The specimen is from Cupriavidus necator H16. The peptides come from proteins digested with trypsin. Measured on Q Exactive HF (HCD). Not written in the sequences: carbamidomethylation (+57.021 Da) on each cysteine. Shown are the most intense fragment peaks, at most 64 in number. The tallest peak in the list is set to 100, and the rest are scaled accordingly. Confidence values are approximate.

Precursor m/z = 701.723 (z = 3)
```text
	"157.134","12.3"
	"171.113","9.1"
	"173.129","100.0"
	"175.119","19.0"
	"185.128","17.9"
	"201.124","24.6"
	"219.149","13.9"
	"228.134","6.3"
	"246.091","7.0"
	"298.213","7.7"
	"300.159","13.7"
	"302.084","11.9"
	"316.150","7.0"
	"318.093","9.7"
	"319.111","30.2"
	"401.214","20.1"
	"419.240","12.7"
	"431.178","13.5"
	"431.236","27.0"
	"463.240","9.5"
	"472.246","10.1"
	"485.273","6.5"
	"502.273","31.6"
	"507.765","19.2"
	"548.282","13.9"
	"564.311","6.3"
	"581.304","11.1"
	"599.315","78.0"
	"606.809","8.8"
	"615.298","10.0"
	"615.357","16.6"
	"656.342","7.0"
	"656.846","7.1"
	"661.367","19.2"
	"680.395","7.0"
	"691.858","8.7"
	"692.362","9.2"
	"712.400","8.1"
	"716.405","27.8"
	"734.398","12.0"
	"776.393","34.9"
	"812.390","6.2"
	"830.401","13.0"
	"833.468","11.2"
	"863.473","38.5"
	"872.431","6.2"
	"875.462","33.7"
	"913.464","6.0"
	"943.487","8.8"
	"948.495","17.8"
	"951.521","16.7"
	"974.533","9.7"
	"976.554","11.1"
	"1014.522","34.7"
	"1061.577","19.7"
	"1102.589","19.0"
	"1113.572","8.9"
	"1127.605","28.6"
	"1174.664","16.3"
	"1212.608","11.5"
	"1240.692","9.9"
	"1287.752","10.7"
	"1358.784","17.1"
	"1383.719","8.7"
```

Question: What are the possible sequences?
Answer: NRITDETLALLFTLAGQAR
Chance of being right: 0.98
Competing matches: none found

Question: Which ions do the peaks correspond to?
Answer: [(175.119, "y1"), (431.236, "y4"), (502.273, "y5"), (615.357, "y6"), (716.405, "y7"), (863.473, "y8"), (976.554, "y9"), (830.401, "b7"), (943.487, "b8"), (472.246, "b8++"), (1014.522, "b9"), (507.765, "b9++"), (1127.605, "b10"), (564.311, "b10++"), (1240.692, "b11"), (812.390, "b7-H2O"), (463.240, "b8-H2O++"), (298.213, "internal LAL")]

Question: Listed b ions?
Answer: b7, b8, b9, b10 and b11.

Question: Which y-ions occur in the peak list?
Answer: y1, y4, y5, y6, y7, y8 and y9.